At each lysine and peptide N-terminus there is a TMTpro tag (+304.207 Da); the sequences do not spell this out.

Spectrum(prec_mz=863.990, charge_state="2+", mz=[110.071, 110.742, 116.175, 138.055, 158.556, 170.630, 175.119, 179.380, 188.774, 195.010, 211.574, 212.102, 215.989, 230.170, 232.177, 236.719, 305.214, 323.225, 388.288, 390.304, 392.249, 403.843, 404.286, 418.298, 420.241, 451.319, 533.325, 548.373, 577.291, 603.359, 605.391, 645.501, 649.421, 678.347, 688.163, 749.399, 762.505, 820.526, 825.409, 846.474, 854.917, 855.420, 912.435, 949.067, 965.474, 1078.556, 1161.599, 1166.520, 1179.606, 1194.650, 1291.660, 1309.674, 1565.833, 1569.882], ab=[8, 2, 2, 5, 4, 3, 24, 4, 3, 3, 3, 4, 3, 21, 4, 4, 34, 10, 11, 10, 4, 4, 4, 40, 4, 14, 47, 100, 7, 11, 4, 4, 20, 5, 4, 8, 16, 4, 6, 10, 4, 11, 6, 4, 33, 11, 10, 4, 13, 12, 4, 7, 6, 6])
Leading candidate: LN[+0.9840]SETDITPK - almost certain
Calculated monoisotopic mass: 1725.9646 Da
Intensity explained: 62%
Bonds covered: 7 of 9
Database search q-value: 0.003
Organism: Mus musculus
Observed mass: 1725.965 Da
Stretches of unproven order: S3-E4, T5-D6
What each peak is: 305.21: tag ion, 390.30: a1, 418.30: b1, 451.32: y1, 533.33: b2, 548.37: y2, 649.42: y3, 749.40: b4, 762.51: y4, 965.47: b6, 1078.56: b7, 1161.60: b8-H2O, 1179.61: b8, 1194.65: y8, 1291.66: y9-H2O, 1309.67: y9

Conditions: organism=Mus musculus. Recorded for this sample: strain: C57BL/6J; genotype: wild type; mixed in run: ages 6, 15, 24 and 30 months. Enzyme: trypsin. Recorded on Orbitrap Fusion Lumos.